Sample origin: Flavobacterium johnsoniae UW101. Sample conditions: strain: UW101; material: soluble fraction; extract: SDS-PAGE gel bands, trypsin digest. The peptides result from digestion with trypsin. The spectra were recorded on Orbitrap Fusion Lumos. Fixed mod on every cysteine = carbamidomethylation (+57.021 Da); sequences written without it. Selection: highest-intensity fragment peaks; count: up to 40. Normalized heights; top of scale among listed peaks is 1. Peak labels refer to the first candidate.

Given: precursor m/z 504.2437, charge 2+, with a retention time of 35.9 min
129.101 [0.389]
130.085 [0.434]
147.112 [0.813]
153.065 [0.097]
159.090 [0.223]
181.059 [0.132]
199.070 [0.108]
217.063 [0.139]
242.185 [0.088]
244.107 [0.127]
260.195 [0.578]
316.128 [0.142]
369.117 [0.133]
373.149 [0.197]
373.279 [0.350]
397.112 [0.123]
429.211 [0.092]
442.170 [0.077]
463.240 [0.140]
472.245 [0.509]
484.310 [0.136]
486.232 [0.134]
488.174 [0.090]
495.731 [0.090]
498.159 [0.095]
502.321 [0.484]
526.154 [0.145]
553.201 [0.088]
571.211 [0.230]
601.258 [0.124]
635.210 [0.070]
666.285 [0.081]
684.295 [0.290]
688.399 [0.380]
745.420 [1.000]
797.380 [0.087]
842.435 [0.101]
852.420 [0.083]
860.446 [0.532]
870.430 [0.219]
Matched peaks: 745.420 (y6) | 147.112 (y1) | 260.195 (y2) | 860.446 (y7) | 472.245 (parent-CH4SO 2+) | 502.321 (y4) | 130.085 (y1-NH3) | 129.101 (y1-H2O) | 688.399 (y5) | 373.279 (y3) | 684.295 (b6-CH4SO) | 571.211 (b5-CH4SO) | 159.090 (imm(W)) | 373.149 (internal-GWE) | 316.128 (internal-WE) | 484.310 (y4-H2O) | 486.232 (internal-GWEL) | 244.107 (internal-GW) | 199.070 (b2-CH4SO) | 842.435 (y7-H2O) | 429.211 (internal-WEL) | 488.174 (internal-N(deam)GWE) | 495.731 (parent-NH3 2+) | 242.185 (y2-H2O) | 797.380 (b7-CH4SO) | 442.170 (b4-CH4SO) | 635.210 (b5)
What it could be:
1. M(ox)N(deam)GWELLK (very high)
Molecular formula: C45H70N10O14S | Theoretical neutral mass: 1006.4794 Da | Mass error: -6.5 ppm | Share of listed intensity explained: 83%